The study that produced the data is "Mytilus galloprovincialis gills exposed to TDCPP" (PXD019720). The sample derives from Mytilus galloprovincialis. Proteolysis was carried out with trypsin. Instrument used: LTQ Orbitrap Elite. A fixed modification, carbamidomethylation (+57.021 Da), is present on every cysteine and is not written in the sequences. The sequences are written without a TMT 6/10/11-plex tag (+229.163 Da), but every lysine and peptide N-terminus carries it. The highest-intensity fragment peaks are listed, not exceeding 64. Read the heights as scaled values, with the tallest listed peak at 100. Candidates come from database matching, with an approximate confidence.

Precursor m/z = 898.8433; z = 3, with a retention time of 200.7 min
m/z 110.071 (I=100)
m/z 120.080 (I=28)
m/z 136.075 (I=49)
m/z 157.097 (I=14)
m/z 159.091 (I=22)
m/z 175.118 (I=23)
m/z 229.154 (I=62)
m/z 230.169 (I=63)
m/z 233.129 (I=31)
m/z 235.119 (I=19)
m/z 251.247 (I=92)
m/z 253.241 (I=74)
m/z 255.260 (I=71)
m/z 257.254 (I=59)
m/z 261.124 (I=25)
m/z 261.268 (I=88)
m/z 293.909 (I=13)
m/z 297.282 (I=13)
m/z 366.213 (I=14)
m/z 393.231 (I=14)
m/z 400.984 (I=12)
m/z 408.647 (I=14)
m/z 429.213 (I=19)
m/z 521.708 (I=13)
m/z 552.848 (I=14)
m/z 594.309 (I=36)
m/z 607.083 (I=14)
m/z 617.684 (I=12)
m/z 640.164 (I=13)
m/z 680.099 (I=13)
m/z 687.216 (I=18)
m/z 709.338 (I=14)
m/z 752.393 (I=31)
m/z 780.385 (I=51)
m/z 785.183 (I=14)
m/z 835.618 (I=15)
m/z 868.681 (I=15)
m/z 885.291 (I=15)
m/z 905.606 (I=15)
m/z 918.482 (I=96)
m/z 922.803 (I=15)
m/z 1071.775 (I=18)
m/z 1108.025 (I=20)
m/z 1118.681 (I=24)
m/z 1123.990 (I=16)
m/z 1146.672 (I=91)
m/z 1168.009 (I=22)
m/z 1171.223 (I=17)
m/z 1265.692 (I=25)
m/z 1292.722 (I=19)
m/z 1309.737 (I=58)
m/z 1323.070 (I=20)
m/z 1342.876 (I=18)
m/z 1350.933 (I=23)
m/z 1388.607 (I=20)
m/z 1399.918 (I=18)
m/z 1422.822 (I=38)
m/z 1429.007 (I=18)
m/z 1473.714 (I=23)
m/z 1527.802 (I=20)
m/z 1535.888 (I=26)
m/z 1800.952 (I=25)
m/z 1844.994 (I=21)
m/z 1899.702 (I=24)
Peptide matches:
  KITDTEYLIFSPYVSIHPL, 90%
Modifications: only the fixed ones | Chemical formula: C123[13C]8H202N24[15N]2O34 | Calculated monoisotopic mass: 2693.5086 Da | Cleavages seen: 5 of 18 | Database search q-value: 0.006 | Protein: Galectin (MGAL_10B059578, A0A8B6BXH8) | Organism: Mytilus galloprovincialis | Observed mass: 2693.508 Da
Peak assignments:
229.154 → y2 +PL
366.213 → y3 +H
1146.672 → b6
1309.737 → b7 +Y
1422.822 → b8 +L
1292.722 → b7-17
1118.681 → a6
110.071 → immonium H
120.080 → immonium F
136.075 → immonium Y
230.169 → cleaved tag